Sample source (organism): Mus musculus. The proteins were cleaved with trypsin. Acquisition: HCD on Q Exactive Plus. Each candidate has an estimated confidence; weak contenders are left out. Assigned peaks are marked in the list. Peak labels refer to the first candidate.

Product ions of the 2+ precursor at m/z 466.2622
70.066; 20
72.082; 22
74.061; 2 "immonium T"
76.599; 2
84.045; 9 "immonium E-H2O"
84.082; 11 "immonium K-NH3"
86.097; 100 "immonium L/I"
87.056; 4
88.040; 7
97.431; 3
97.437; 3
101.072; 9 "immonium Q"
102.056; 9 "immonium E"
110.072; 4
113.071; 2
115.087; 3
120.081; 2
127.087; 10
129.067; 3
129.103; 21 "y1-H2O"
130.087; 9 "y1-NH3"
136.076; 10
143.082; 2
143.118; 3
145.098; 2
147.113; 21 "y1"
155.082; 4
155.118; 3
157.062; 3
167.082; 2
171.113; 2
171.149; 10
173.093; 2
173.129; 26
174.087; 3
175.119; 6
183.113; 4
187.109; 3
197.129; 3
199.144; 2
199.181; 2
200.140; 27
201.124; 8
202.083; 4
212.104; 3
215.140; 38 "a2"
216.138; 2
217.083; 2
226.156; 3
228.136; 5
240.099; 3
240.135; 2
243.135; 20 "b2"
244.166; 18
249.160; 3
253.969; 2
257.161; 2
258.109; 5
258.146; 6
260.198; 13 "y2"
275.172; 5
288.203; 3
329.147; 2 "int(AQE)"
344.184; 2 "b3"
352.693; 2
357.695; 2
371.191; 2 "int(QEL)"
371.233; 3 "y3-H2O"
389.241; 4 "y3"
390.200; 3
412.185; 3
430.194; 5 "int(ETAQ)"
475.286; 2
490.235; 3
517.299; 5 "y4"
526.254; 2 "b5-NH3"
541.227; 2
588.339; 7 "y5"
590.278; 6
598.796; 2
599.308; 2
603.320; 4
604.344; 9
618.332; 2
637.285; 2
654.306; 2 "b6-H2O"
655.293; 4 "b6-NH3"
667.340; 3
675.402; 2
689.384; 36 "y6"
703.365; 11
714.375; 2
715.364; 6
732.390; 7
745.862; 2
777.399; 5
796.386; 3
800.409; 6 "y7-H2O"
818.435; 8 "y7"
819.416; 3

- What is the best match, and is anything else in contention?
  1) LETAQELK (0.99)

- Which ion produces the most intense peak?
  m/z 86.097 is assigned as immonium L/I, that is, the immonium ion of leucine or isoleucine.